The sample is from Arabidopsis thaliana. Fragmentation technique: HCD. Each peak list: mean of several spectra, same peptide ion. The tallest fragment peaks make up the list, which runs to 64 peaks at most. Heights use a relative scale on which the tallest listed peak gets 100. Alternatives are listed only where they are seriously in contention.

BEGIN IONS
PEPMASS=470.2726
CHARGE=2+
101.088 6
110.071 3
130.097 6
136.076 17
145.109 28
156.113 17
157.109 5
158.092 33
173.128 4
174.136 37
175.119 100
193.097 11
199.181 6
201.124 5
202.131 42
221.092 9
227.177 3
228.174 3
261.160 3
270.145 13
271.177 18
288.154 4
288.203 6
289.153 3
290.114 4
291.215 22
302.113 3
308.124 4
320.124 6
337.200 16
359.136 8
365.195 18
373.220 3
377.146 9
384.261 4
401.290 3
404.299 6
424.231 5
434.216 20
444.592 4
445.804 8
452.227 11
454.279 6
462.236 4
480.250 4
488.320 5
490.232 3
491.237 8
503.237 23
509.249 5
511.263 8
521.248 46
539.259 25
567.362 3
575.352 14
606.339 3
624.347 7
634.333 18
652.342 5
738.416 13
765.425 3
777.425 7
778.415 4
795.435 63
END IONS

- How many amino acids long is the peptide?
  7 amino acid residues.

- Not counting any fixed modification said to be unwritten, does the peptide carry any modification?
  Yes. Mods: an iTRAQ 4-plex tag on the N-terminus.

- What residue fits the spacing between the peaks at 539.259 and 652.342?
  Gap: 113.083 | Match: leucine or isoleucine (L/I) | Residue mass: 113.084

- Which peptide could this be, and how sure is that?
  [+144.1021]-GYSSLLR
Match confidence: 99%

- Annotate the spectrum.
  {"y(1)": 175.119, "b(4)-18": 521.248, "b(1)": 202.131, "a(1)": 174.136, "y(1)-17": 158.092, "tag ion": 145.109, "b(4)": 539.259, "b(3)-18": 434.216, "b(5)-18": 634.333, "y(2)-17": 271.177, "b(2)": 365.195, "imm(Y)": 136.076, "a(2)": 337.200, "y(5)": 575.352, "y(6)": 738.416, "internal SSL-18": 270.145, "b(3)": 452.227, "a(4)": 511.263, "a(5)": 624.347, "y(2)": 288.203, "internal LL-28": 199.181, "a(3)": 424.231, "y(4)": 488.320, "internal SL": 201.124, "y(1)-18": 157.109, "b(5)": 652.342, "internal SSL": 288.154, "y(3)-17": 384.261, "internal SL-28": 173.128, "y(3)": 401.290, "internal LL": 227.177, "b(6)": 765.425}

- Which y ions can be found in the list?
  y1, y2, y3, y4, y5 and y6.

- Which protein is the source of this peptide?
  Presequence protease 1, chloroplastic/mitochondrial (PREP1, Q9LJL3), residues 1007 to 1013; number of other genes with the same peptide: 1.

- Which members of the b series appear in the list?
  b1, b2, b3, b4, b5 and b6.